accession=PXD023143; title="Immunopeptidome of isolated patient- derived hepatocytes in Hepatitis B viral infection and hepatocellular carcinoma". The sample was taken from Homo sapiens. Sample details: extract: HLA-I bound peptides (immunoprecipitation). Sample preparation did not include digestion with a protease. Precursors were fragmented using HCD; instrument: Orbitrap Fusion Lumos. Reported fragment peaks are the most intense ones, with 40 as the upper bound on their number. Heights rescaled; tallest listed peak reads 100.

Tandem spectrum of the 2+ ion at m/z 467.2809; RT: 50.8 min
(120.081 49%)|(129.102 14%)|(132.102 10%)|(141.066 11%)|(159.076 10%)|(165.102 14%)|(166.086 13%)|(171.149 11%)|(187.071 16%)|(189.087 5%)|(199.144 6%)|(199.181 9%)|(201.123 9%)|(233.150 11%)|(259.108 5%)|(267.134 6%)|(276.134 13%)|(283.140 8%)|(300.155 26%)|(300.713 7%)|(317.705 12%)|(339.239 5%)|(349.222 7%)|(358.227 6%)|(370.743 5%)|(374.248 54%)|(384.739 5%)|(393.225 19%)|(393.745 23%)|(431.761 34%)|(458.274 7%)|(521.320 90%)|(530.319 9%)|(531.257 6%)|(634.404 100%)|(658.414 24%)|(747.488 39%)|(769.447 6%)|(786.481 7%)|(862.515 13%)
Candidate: ADLLKRAF
ID confidence: almost certain
Modified residues: none | Monoisotopic mass: 932.5444 Da | Matched intensity: 68% | Source protein: DNA-dependent protein kinase catalytic subunit (PRKDC, P78527) | Position in protein: 3880-3887 | Protein's organism: Homo sapiens | Residues whose order the peaks leave open: none
Peak labels:
m/z 120.081: immonium F
m/z 159.076: a2
m/z 166.086: y1
m/z 187.071: b2
m/z 300.155: b3
m/z 317.705: y5++
m/z 349.222: b6++
m/z 374.248: y6++
m/z 384.739: b7++
m/z 393.225: y3
m/z 431.761: y7++
m/z 458.274: prec-H2O++
m/z 521.320: y4
m/z 634.404: y5
m/z 747.488: y6
m/z 862.515: y7